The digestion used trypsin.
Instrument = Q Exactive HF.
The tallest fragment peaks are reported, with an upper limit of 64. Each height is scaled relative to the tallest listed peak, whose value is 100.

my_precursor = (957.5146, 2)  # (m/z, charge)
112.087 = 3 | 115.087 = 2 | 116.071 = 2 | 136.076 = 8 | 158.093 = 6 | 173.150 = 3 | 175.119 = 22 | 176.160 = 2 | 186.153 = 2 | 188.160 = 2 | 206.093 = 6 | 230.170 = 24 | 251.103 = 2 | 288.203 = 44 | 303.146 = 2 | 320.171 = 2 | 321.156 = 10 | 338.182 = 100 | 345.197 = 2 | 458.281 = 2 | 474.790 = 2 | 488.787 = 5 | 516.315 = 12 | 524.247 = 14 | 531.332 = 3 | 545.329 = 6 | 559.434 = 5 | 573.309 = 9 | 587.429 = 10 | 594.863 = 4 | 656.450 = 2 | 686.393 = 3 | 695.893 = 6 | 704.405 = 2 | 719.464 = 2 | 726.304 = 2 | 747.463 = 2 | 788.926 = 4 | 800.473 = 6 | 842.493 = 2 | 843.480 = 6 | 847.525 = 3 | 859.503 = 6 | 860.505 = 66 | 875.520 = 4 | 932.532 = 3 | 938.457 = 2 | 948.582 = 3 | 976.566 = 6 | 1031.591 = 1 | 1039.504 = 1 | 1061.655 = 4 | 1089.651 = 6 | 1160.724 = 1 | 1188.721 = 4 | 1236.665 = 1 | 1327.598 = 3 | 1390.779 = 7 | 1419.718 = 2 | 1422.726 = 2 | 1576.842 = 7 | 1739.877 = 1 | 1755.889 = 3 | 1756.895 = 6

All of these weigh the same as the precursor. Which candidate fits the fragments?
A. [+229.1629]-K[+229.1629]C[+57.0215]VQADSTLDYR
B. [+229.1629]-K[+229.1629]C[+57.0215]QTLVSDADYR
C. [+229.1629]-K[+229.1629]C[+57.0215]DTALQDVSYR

Chosen: B ([+229.1629]-K[+229.1629]C[+57.0215]QTLVSDADYR).

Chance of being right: 99%
Marked peaks:
mz,ion
175.12,y1
338.18,y2
524.25,y4
726.30,y6
938.46,y8
1039.50,y9
1327.60,y11
587.43,b1
747.46,b2
875.52,b3
976.57,b4
1089.65,b5
1188.72,b6
594.86,b6++
1390.78,b8
695.89,b8++
1576.84,b10
788.93,b10++
158.09,y1-NH3
320.17,y2-H2O
321.16,y2-NH3
559.43,a1
719.46,a2
847.53,a3
1061.66,a5
1160.72,a6
112.09,imm. R-NH3
136.08,imm. Y
230.17,cleaved tag